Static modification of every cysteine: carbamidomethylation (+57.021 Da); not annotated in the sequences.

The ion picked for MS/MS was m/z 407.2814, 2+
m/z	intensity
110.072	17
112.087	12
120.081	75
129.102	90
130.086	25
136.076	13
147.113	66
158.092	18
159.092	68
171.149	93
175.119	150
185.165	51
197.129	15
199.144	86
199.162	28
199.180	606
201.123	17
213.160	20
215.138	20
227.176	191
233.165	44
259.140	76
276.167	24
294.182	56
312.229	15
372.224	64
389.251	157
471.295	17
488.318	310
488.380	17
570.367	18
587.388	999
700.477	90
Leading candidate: LIVVLTR
Conf.: 99%
Modifications: none | Elemental formula: C38H72N10O9 | Monoisotopic mass: 812.5484 Da | Mass error: -0.2 ppm | Share of listed intensity explained: 85% | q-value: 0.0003 | Order not fixed by the main ion series: none
Fragment ions: {"175.119": "y1", "276.167": "y2", "389.251": "y3", "488.318": "y4", "587.388": "y5", "700.477": "y6", "227.176": "b2", "158.092": "y1-NH3", "259.140": "y2-NH3", "372.224": "y3-NH3", "471.295": "y4-NH3", "570.367": "y5-NH3", "199.180": "a2", "171.149": "int. VV-CO", "185.165": "int. IV-CO", "197.129": "int. LT-H2O", "199.144": "int. VV", "213.160": "int. IV", "215.138": "int. LT", "312.229": "int. IVV", "112.087": "imm. R-NH3"}

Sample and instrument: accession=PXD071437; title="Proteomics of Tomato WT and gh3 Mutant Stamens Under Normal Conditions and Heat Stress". Sample origin: Solanum lycopersicum. Conditions of this sample: strain: Micro-Tom; material: stamens from 10 mm floral buds. Proteins were subjected to digestion with trypsin. These spectra were measured on Q Exactive.